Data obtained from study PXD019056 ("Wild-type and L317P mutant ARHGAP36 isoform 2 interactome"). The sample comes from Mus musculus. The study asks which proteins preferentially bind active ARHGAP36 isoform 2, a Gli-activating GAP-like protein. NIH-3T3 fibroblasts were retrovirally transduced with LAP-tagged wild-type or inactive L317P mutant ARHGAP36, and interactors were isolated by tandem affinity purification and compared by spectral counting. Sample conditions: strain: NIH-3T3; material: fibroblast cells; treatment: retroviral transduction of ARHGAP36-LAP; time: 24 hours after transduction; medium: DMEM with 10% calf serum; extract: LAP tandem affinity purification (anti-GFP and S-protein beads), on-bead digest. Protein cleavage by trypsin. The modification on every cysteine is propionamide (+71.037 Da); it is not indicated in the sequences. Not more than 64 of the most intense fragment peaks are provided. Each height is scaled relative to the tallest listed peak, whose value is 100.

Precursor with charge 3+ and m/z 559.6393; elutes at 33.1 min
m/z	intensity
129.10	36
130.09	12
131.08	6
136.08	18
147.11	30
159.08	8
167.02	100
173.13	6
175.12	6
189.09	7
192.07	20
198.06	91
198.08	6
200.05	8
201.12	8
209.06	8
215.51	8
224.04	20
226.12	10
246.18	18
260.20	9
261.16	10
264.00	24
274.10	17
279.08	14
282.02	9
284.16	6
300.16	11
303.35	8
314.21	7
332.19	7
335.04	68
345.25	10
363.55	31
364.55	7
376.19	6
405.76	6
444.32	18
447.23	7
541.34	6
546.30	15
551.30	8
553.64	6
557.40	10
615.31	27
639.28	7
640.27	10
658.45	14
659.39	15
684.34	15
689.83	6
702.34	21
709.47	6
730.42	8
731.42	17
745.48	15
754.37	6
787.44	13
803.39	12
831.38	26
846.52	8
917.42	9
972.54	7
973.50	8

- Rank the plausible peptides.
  {"IRTEDSETSTLVVVK": "very high, 99%"}

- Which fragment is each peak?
  y1 +K: 147.11
y2 +V: 246.18
y3 +V: 345.25
y3²⁺: 173.13
y4 +V: 444.32
y5 +L: 557.40
y6 +T: 658.45
y7 +S: 745.48
b5: 615.31
b6 +S: 702.34
b7 +E: 831.38
y1-H2O: 129.10
y1-NH3: 130.09
b6-H2O: 684.34
a7: 803.39
precursor-H2O³⁺: 553.64
int TLV: 314.21
Probable second peptide in the scan: SADIALVAGGSR (2+, m/z 558.80): b2 159.08, y1 175.12, b3 274.10, y4 376.19, y5 447.23, y6 546.30, y7 659.39, y8 730.42